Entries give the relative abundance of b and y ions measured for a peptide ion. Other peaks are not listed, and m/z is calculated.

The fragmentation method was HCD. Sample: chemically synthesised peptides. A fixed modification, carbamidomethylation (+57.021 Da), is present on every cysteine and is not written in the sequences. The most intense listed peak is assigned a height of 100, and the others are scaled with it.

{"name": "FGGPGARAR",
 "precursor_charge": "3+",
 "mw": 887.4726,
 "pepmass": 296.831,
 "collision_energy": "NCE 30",
 "peakList": [[175.119, 10, "y1"], [205.097, 3, "b2"], [246.156, 5, "y2"], [265.662, 4, "y5(2+)"], [314.188, 23, "y6(2+)"], [342.699, 25, "y7(2+)"], [371.209, 100, "y8(2+)"], [530.316, 4, "y5"]]}

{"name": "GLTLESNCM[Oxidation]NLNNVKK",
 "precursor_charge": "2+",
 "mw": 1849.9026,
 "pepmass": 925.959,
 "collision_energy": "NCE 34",
 "peakList": [[147.113, 16, "y1"], [171.113, 38, "b2"], [272.160, 100, "b3"], [275.208, 36, "y2"], [374.276, 11, "y3"], [385.245, 8, "b4"], [488.319, 19, "y4"], [514.287, 6, "b5"], [602.362, 32, "y5"], [625.803, 5, "y10(2+)"], [669.319, 12, "y11(2+)"], [715.446, 13, "y6"], [733.840, 7, "y12(2+)"], [829.489, 21, "y7"], [840.906, 6, "y14(2+)"], [976.524, 8, "y8"], [1136.555, 16, "y9"], [1250.598, 12, "y10"], [1337.630, 39, "y11"], [1466.673, 20, "y12"]]}

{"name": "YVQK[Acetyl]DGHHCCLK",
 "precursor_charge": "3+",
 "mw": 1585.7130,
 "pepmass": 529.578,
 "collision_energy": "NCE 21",
 "peakList": [[263.139, 21, "b2"], [359.162, 1, "y5(2+)"], [391.198, 4, "b3"], [456.202, 7, "y7(2+)"], [513.716, 5, "y8(2+)"], [580.258, 1, "y4"], [598.769, 21, "y9(2+)"], [662.798, 100, "y10(2+)"], [676.330, 2, "b5"], [712.332, 18, "y11(2+)"], [717.317, 2, "y5"], [720.811, 1, "b11(2+)"]]}

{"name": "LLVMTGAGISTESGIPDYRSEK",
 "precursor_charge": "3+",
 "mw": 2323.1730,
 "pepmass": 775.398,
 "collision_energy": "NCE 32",
 "peakList": [[147.113, 10, "y1"], [227.175, 70, "b2"], [326.244, 16, "b3"], [447.719, 8, "y7(2+)"], [457.284, 4, "b4"], [682.352, 50, "y5"], [691.333, 5, "y12(2+)"], [734.849, 8, "y13(2+)"], [797.379, 6, "y6"], [819.902, 11, "y15(2+)"], [883.931, 13, "y17(2+)"], [894.432, 100, "y7"], [934.455, 26, "y18(2+)"], [999.975, 16, "y19(2+)"], [1007.516, 10, "y8"], [1049.510, 17, "y20(2+)"], [1064.537, 18, "y9"], [1151.569, 28, "y10"], [1280.612, 12, "y11"], [1381.659, 12, "y12"], [1468.691, 28, "y13"], [1638.797, 6, "y15"]]}

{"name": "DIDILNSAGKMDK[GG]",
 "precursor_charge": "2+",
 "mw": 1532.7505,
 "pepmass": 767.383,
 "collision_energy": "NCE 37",
 "peakList": [[229.118, 54, "b2"], [261.156, 11, "y1"], [344.145, 100, "b3"], [376.183, 11, "y2"], [457.229, 14, "b4"], [507.223, 11, "y3"], [570.313, 1, "b5"], [635.318, 13, "y4"], [684.356, 3, "b6"], [692.340, 19, "y5"], [763.377, 11, "y6"], [771.388, 1, "b7"], [850.409, 19, "y7"], [964.452, 15, "y8"], [1077.536, 11, "y9"], [1305.647, 1, "y11"]]}

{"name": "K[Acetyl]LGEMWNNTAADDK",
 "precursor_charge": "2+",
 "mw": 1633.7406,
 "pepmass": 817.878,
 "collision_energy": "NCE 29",
 "peakList": [[147.113, 6, "y1"], [262.140, 21, "y2"], [284.197, 47, "b2"], [341.218, 28, "b3"], [377.167, 15, "y3"], [448.204, 23, "y4"], [470.261, 21, "b4"], [519.241, 19, "y5"], [601.301, 10, "b5"], [620.289, 17, "y6"], [732.825, 2, "y13(2+)"], [734.332, 20, "y7"], [787.381, 4, "b6"], [848.374, 38, "y8"], [901.424, 3, "b7"], [1034.454, 50, "y9"], [1116.514, 1, "b9"], [1165.494, 42, "y10"], [1294.537, 11, "y11"], [1351.558, 100, "y12"], [1464.642, 15, "y13"]]}